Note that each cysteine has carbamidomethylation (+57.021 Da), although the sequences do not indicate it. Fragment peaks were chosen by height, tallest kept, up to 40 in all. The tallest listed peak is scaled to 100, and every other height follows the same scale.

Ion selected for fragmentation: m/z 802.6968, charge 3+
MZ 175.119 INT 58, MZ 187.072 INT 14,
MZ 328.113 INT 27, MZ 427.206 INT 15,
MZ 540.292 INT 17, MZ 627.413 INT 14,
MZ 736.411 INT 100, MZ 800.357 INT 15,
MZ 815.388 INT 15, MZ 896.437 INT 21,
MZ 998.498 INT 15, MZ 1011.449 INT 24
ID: ADGESRPSPNPDDATCPVIHDR (90%)
PTMs: only the fixed ones
Calculated mass: 2405.0666 Da
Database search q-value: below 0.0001
Neutral mass: 2405.069 Da
Order not shown by the fragments: A1-D2, G3-S8, P9-N10, P11-T15, P17-V18, H20-D21
Ion assignments: 175.119 is y1+; 187.072 is b2+; 328.113 is internal-PDD; 427.206 is y3+; 540.292 is y4+; 736.411 is y6+; 800.357 is b8+; 896.437 is y7+; 1011.449 is b10+

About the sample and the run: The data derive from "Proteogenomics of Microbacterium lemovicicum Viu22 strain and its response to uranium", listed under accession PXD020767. Species: Microbacterium sp. LEw-1055. Digestion protease: trypsin. Spectrometer: Q Exactive HF.